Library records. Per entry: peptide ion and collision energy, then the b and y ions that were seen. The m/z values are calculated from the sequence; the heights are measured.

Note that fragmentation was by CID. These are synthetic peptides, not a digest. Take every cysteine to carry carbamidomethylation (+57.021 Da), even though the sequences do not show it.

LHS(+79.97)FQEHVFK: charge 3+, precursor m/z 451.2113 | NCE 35
147.11 100 y1+
251.15 999 b2+
265.66 233 y4++
294.18 266 y2+
330.18 67 y5++
347.14 67 b5++
393.25 300 y3+
394.21 133 y6++
411.66 33 b6++
418.15 133 b3+
467.74 433 y7++
480.19 466 b7++
530.31 866 y4+
551.24 699 y8++
603.26 300 b9++
619.77 699 y9++
659.35 233 y5+
693.28 67 b5+
787.41 33 y6+
822.32 33 b6+

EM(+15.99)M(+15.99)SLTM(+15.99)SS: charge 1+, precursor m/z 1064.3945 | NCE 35
340.12 45 y3+
424.12 114 b3+
441.16 363 y4+
511.15 45 b4+
554.25 159 y5+
624.24 545 b5+
641.28 182 y6+
725.28 295 b6+
788.32 613 y7+
872.32 885 b7+
935.35 68 y8+
959.35 999 b8+

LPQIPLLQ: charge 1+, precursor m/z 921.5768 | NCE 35
260.16 20 y2+
339.20 120 b3+
373.24 10 y3+
452.29 200 b4+
470.30 839 y4+
549.34 50 b5+
583.38 150 y5+
662.42 250 b6+
711.44 40 y6+
775.51 999 b7+

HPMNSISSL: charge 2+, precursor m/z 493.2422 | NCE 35
219.13 350 y2+
235.12 25 b2+
306.17 524 y3+
340.66 100 b6++
366.16 25 b3+
384.18 50 b7++
419.25 824 y4+
427.69 175 b8++
480.20 50 b4+
567.23 75 b5+
680.32 999 b6+
767.35 575 b7+
854.38 425 b8+

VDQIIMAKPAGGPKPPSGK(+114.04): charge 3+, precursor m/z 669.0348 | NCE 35
343.16 120 b3+
412.73 50 y7++
441.25 20 y8++
456.25 90 b4+
469.76 30 y9++
498.78 10 b9++
502.26 10 y4+
534.30 10 b10++
553.80 120 y11++
569.33 100 b5+
599.31 10 y5+
617.85 100 y12++
639.85 30 b13++
653.37 170 y13++
700.37 50 b6+
718.89 440 y14++
727.41 20 y6+
752.42 10 b15++
771.41 40 b7+
775.43 999 y15++
800.95 20 b16++
824.46 30 y7+
831.97 140 y16++
872.97 10 b18++
881.48 40 y8+
896.00 40 y17++
899.50 10 b8+
938.51 20 y9+
953.51 40 y18++
1106.60 20 y11+
1181.63 10 b12+

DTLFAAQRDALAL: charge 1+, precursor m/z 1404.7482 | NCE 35
658.39 10 y6+
857.48 20 y8+
903.47 90 b8+
928.52 20 y9+
1018.50 210 b9+
1075.59 20 y10+
1089.53 20 b10+
1188.67 30 y11+
1202.62 30 b11+
1273.65 110 b12+
1289.72 999 y12+

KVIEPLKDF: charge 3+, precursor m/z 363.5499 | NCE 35
166.09 160 y1+
228.17 30 b2+
235.65 300 b4++
261.65 160 y4++
281.11 50 y2+
284.18 50 b5++
310.18 999 y5++
341.25 340 b3+
374.70 10 y6++
409.21 380 y3+
462.28 180 b8++
470.30 619 b4+
522.29 180 y4+
567.35 90 b5+
619.34 430 y5+

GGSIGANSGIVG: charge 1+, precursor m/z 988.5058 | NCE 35
372.19 27 b5+
443.22 41 b6+
546.29 55 y6+
557.27 55 b7+
617.33 27 y7+
644.30 55 b8+
674.35 96 y8+
701.32 55 b9+
787.43 96 y9+
814.41 657 b10+
874.46 55 y10+
913.47 999 b11+